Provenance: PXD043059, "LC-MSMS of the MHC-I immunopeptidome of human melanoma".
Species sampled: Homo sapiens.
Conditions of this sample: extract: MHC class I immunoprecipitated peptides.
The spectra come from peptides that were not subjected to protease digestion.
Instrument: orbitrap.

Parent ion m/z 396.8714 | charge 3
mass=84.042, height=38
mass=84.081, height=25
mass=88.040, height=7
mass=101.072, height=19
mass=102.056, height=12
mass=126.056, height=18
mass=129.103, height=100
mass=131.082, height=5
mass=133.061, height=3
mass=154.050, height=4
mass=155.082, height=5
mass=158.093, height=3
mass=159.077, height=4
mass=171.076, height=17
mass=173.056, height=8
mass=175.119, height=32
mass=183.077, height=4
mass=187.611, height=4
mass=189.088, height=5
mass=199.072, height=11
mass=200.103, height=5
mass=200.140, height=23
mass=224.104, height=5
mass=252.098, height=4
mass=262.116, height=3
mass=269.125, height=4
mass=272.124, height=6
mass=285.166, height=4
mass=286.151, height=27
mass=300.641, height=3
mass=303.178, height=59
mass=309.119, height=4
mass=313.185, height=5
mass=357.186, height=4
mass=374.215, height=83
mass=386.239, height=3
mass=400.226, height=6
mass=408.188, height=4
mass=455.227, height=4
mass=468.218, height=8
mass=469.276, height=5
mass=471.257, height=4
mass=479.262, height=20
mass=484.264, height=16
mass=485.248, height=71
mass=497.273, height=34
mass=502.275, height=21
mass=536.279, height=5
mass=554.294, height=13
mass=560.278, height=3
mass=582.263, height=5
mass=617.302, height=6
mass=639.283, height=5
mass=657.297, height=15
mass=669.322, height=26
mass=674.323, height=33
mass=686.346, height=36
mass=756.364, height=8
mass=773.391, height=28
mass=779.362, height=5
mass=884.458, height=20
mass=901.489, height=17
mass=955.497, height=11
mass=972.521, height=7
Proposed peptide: ESAKVGDQAQR
Reliability: confident, 99%
Lower-ranked matches: n/a
Chemical formula: C47H81N17O19; Bond coverage: 9 of 10; From protein: Actin-related protein 3 (ACTR3, P61158); Residues whose order the peaks leave open: E1-S2
Fragment ions: 175.119 y1, 303.178 y2, 374.215 y3, 187.611 y3++, 502.275 y4, 617.302 y5, 674.323 y6, 773.391 y7, 901.489 y8, 972.521 y9, 158.093 y1-NH3, 285.166 y2-H2O, 286.151 y2-NH3, 357.186 y3-NH3, 484.264 y4-H2O, 485.248 y4-NH3, 300.641 y5-NH3++, 657.297 y6-NH3, 756.364 y7-NH3, 884.458 y8-NH3, 955.497 y9-NH3, 199.072 b2-H2O, 497.273 b5-H2O, 554.294 b6-H2O, 669.322 b7-H2O, 102.056 a1, 189.088 a2, 131.082 int(SA-CO), 159.077 int(SA), 173.056 int(GD), 200.103 int(QA), 200.140 int(AK), 272.124 int(VGD), 386.239 int(SAKV), 84.081 immonium K-NH3, 88.040 immonium D, 101.072 immonium Q